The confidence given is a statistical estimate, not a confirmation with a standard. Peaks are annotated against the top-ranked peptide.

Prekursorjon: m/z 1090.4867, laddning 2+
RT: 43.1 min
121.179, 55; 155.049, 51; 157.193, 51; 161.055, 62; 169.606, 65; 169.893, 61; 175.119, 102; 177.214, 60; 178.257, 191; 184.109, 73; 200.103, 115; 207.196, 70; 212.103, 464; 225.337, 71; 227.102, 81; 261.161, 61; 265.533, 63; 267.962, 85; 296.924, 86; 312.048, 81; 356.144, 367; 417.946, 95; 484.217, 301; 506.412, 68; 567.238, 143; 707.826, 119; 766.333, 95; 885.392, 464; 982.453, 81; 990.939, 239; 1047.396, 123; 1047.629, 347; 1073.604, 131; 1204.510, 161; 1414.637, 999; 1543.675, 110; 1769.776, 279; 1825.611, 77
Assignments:
m/z 175.119: y1 +R
m/z 1204.510: y10
m/z 1414.637: y12 +PI
m/z 707.826: y12++
m/z 1543.675: y13 +E
m/z 1769.776: y15 +PE
m/z 885.392: y15++
m/z 990.939: y17++ +PN
m/z 200.103: b2 +AQ
m/z 766.333: b7
m/z 184.109: int. PN-CO
m/z 212.103: int. PN
m/z 227.102: int. PE
m/z 356.144: int. PEE
m/z 567.238: int. PNPEE
Sequence: AQPNPEEPIDEDENVQAER [probable]
Mods: none
Elemental formula: C89H138N26O38
Error: -3.5 ppm
Explained intensity: 62%
Bonds covered: 6 of 18
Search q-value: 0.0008
Source protein: ATP-binding cassette sub-family A member 6 (Abca6, Q8K441)
Organism: Mus musculus
Measured neutral mass: 2178.959 Da

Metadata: This one is from Mus musculus. Conditions of this sample: material: liver; time: adult; extract: 80S ribosome (monosome) proteins. Cleavage enzyme: trypsin. The instrument was Orbitrap Fusion Lumos, and the fragmentation method was HCD.